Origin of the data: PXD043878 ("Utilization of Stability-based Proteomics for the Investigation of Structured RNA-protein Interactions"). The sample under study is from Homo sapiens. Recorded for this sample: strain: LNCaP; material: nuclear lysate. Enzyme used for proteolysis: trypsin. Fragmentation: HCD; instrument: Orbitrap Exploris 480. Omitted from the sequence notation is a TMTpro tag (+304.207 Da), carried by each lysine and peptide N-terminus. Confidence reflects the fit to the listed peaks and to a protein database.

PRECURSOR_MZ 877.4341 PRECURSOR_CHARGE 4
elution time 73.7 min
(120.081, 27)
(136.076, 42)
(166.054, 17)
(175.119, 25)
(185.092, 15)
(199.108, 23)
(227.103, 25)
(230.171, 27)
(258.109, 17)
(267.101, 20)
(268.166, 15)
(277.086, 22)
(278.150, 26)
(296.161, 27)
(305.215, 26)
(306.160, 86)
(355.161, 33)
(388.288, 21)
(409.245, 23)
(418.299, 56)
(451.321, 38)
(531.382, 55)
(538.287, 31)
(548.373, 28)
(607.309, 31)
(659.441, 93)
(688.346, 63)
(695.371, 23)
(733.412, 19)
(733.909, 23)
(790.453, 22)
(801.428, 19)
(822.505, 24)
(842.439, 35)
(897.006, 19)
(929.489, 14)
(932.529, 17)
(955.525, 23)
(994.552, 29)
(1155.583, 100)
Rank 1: LLQYGDM[Oxidation]EEGASPPTLESLPEQLPVADMR, 0.90
Calculated mass: 3505.7281 Da
Share of listed intensity explained: 70%
Cleavages seen: 11 of 28
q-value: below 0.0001
Organism: Homo sapiens
Peak identities: imm(Y) = 136.076, y(1)+ = 175.119, internal SP = 185.092, internal PT = 199.108, internal PE = 227.103, internal EQ = 258.109, internal PVA = 268.166, internal M[Oxidation]E = 277.086, internal PPT-H2O = 278.150, internal PPT = 296.161, cleaved tag = 305.215, y(2)+ = 306.160, internal PEQ = 355.161, internal PPTL = 409.245, b(1)+ = 418.299, b(2)+ = 531.382, internal PPTLE = 538.287, b(3)+ = 659.441, y(6)+ = 688.346, y(7)+ = 801.428, b(4)+ = 822.505, y(8)+ = 929.489, b(6)+ = 994.552, y(10)+ = 1155.583